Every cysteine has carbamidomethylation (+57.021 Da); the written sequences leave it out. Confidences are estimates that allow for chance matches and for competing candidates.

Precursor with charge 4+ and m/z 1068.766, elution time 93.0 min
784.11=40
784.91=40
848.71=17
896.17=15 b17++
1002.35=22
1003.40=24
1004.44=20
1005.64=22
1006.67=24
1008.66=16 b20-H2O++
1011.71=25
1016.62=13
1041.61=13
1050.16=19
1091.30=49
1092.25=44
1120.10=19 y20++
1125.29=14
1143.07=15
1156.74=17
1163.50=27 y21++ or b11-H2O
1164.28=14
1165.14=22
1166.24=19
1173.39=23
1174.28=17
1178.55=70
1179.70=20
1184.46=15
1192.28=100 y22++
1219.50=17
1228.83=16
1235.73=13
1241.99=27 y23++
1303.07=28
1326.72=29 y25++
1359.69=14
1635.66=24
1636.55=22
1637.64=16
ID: ITAEEATKSSYLNIVGLVGSIDNDFCGTDMTIGTDSALHR
Posterior probability: 0.60

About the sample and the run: The peptides result from digestion with trypsin. Fragmentation by CID. Fragment m/z values are accurate only to about 0.5.